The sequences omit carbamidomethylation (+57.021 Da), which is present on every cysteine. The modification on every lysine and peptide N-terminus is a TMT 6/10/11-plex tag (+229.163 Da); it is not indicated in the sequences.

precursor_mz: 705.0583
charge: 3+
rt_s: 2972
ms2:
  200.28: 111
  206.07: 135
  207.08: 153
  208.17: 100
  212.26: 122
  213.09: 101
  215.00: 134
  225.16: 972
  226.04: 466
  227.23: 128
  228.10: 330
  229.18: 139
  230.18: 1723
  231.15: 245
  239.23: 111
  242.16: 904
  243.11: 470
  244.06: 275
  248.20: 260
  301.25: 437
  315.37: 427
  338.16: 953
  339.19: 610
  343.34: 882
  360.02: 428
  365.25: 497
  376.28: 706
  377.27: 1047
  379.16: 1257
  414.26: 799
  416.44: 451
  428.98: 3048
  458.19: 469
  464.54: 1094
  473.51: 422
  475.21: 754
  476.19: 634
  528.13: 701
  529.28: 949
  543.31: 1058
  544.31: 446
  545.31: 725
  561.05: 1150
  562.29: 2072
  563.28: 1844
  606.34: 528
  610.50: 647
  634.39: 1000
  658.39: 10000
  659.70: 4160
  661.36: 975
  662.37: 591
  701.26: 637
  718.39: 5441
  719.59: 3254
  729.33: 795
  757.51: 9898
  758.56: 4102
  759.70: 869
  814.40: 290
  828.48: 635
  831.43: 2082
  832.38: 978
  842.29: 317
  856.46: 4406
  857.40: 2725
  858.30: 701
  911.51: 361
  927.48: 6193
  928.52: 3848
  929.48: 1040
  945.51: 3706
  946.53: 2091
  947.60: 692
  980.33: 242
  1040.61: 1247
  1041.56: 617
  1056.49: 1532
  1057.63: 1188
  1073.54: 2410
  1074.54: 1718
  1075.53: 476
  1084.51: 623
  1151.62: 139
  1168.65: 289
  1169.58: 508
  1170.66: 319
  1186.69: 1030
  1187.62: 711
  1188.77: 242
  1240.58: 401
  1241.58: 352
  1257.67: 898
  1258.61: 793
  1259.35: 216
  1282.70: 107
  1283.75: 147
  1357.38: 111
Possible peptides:
* IAEDVVALQNLGVSHYR - 99%
Modifications: only the fixed ones
Chemical formula: C91[13C]4H154N25[15N]O28
Cleavages seen: 15 of 16
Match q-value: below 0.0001
Protein's organism: Mus musculus
Neutral mass: 2112.153 Da
Order not shown by the fragments: Y16-R17
Ion assignments:
y2	338.16
y3	475.21
y4	562.29
y5	661.36
y6	718.39
y7	831.43
y8	945.51
y9	1073.54
y10	1186.69
y11	1257.67
b1	343.34
b2	414.26
b3	543.31
b4	658.39
b5	757.51
b6	856.46
b6 2+	428.98
b7	927.48
b8	1040.61
b9	1168.65
b10	1282.70
y3-NH3	458.19
y4-NH3	545.31
y7-NH3	814.40
y9-NH3	1056.49
y10-NH3	1169.58
a6	828.48
y6 isotope	719.59
b5 isotope	758.56
y7 isotope	832.38
b6 isotope	857.40
b7 isotope	928.52
y8 isotope	946.53
b8 isotope	1041.56
y9-NH3 isotope	1057.63
y9 isotope	1074.54
y10-NH3 isotope	1170.66
y10 isotope	1187.62
y11 isotope	1258.61

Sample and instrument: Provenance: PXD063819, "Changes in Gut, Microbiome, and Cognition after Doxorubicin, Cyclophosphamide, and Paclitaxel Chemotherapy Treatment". The sample material stems from Mus musculus. Proteins were digested with trypsin. Acquisition instrument: Orbitrap Eclipse. The fragment scans are low resolution (about ±0.5 m/z).